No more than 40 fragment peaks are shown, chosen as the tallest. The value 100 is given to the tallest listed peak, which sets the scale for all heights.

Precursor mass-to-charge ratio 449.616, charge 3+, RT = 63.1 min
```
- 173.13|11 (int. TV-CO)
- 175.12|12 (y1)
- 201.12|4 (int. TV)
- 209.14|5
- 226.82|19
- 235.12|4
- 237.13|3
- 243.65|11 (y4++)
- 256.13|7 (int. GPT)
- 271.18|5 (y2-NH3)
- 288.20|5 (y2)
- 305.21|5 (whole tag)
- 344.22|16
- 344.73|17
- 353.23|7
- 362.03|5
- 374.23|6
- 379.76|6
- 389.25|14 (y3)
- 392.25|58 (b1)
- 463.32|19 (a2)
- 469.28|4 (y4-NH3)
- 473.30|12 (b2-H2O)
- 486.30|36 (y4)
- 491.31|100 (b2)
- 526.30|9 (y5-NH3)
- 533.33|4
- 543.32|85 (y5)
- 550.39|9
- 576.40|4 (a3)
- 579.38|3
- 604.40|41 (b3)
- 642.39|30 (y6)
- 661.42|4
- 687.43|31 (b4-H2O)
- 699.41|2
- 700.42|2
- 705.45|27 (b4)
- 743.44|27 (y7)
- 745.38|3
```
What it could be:
- [TMTpro]-SVITVGPTLR (confidence 99%)
Modifications: a TMTpro tag on the N-terminus; Calculated mass: 1345.8254 Da; Explained intensity: 83%; Bonds covered: 9 of 9; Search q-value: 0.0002; Precursor neutral mass: 1345.826 Da; Residues whose order the peaks leave open: none

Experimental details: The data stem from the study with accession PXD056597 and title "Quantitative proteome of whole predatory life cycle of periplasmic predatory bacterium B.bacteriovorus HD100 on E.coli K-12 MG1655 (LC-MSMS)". This sample is of Bdellovibrio bacteriovorus HD100 origin. The sample: strain: HD100 and K-12 MG1655; material: cell pellet; genotype: wild type; medium: Ca/HEPES buffer. Peptides were produced with trypsin as the protease. The peptides were measured on Orbitrap Fusion Lumos.